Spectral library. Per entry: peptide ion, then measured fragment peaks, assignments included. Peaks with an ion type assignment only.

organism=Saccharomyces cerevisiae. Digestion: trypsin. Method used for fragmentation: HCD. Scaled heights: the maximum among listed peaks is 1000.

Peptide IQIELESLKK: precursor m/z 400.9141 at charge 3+
MZ=101.071|INT=327 "Q immonium"
MZ=102.055|INT=536 "E immonium"
MZ=129.103|INT=1000 "y1-H2O"
MZ=130.087|INT=198 "y1-NH3"
MZ=147.113|INT=428 "y1"
MZ=214.155|INT=241 "a2"
MZ=225.124|INT=289 "b2-NH3"
MZ=242.152|INT=382 "b2"
MZ=275.209|INT=230 "y2"
MZ=355.235|INT=81 "b3"
MZ=414.746|INT=117 "y7-H2O(2+)"
MZ=475.325|INT=329 "y4"
MZ=484.279|INT=87 "b4"
MZ=535.321|INT=141 "y9-H2O(2+)"
MZ=535.816|INT=159 "y9-NH3(2+)"
MZ=586.359|INT=110 "y5-H2O"
MZ=604.371|INT=226 "y5"
MZ=717.452|INT=398 "y6"
MZ=828.487|INT=151 "y7-H2O"
MZ=846.493|INT=381 "y7"
ID confidence: confident